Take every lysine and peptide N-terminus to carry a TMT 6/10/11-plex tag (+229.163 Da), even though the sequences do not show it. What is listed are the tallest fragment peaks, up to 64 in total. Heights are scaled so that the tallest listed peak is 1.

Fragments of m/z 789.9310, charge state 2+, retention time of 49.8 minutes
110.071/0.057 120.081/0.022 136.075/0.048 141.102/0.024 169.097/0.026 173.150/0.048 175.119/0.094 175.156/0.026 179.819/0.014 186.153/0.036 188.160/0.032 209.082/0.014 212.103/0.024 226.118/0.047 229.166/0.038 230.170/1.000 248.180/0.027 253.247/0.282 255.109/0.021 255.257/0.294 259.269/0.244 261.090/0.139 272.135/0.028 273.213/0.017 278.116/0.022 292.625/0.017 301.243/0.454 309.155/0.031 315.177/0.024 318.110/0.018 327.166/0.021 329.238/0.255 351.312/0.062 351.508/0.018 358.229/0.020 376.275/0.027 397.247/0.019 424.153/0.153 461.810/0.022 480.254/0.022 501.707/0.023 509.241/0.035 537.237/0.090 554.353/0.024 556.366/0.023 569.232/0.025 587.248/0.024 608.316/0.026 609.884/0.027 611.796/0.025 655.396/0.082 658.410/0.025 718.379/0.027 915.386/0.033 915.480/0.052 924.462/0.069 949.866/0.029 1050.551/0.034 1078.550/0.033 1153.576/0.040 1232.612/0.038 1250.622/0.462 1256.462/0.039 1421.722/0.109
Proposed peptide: VPAGTP(+15.99)M(+15.99)YLVNR [good]
Modifications: oxidation on P6 and oxidation on M7
Error: +2.3 ppm
Cleavages seen: 7 of 11
Protein's organism: Pisum sativum
Neutral mass: 1577.847 Da
Stretches of unproven order: A3-G4, P6-M7, L9-N11
Peak labels: 175.12 y1+, 924.46 y7+, 1153.58 y10+, 1250.62 y11+, 329.24 b1+, 554.35 b4+, 655.40 b5+, 915.48 b7+, 1078.55 b8+, 272.14 y2-NH3+, 1232.61 y11-H2O+, 301.24 a1+, 1050.55 a8+, 226.12 internal PAG, 327.17 internal PAGT, 424.15 internal P(+15.99)M(+15.99)Y, 537.24 internal P(+15.99)M(+15.99)YL, 587.25 internal PAGTP(+15.99)M(+15.99), 136.08 immonium Y, 230.17 tag ion

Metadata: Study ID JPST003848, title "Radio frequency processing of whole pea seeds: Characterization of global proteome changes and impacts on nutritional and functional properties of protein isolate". Sample source (organism): Lathyrus oleraceus subsp. oleraceus. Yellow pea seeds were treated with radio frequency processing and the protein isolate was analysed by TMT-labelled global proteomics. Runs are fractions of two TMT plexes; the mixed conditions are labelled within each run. Recorded for this sample: material: seed protein isolate. The proteins had been digested by trypsin. Mass spectrometer used: Q Exactive.